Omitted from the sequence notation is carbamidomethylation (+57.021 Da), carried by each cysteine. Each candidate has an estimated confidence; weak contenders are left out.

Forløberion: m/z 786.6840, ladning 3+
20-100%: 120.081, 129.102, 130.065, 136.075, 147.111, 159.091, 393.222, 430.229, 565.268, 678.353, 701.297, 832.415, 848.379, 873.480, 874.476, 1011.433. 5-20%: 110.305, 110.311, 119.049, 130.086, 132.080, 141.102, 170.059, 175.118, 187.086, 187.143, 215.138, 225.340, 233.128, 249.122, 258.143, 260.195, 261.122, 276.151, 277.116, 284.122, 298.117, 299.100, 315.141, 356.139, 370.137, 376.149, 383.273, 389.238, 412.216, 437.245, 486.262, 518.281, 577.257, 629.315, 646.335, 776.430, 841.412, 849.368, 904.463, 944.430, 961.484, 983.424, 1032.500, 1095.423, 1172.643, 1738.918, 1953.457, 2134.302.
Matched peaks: 147.111 is y1 | 276.151 is y2 | 389.238 is y3 | 518.281 is y4 | 646.335 is y5 | 832.415 is y6 | 1032.500 is y8 | 701.297 is b5 | 848.379 is b6 | 1011.433 is b7 | 129.102 is y1-H2O | 130.086 is y1-NH3 | 258.143 is y2-H2O | 629.315 is y5-NH3 | 944.430 is y7-NH3 | 120.081 is imm F | 136.075 is imm Y | 159.091 is imm W
Peptide call: WRDQDFYWEAEWQELEK (secure)
Error: -3.7 ppm
Backbone bonds with an ion: 10 of 16
Protein: NADPH-dependent diflavin oxidoreductase 1 (NDOR1, Q9UHB4)
Residues: 488-504
Species: Homo sapiens

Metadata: Sampled organism(s): Homo sapiens. Digestion of the proteins employed trypsin. Precursor fragmentation: HCD.